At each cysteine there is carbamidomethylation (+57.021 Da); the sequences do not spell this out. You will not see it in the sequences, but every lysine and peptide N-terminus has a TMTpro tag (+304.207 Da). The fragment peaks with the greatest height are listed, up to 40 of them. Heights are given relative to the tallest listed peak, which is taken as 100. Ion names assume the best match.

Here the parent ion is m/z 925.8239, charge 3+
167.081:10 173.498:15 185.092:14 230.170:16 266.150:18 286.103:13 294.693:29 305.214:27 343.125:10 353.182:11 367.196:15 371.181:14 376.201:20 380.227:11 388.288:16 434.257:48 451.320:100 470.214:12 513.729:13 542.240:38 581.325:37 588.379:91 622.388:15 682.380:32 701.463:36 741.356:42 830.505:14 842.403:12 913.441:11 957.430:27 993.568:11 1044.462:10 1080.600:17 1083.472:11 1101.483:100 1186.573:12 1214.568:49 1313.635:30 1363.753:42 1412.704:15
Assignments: 167.081 is int PS-H2O, 185.092 is int PS, 294.693 is y2++, 305.214 is whole tag, 434.257 is b1, 451.320 is y1, 581.325 is b2, 588.379 is y2, 682.380 is y9++, 701.463 is y3, 741.356 is b3, 830.505 is y4, 842.403 is b4, 957.430 is b5, 993.568 is y5, 1044.462 is b6, 1080.600 is y6, 1083.472 is b7-H2O, 1101.483 is b7, 1186.573 is a8, 1214.568 is b8, 1313.635 is b9, 1363.753 is y9, 1412.704 is b10
Shortlist:
#1 EFCTDSGLVVPSVSYELHK - 99%
PTMs: only the fixed ones | Calculated mass: 2774.4446 Da | Mass error: +1.9 ppm | Explained intensity: 77% | Cleavages seen: 16 of 18 | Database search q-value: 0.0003 | Source protein: Enhancer of mRNA-decapping protein 3 (Edc3, F1M7Z1) | Location: 270-288 | Protein's organism: Rattus norvegicus

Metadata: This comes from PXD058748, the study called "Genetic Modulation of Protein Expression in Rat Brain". The specimen is from Rattus norvegicus. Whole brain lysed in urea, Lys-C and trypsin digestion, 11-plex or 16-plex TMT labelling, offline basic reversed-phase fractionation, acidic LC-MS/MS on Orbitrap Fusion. Digestion of the proteins employed trypsin. Which instrument and fragmentation? Orbitrap Fusion and HCD.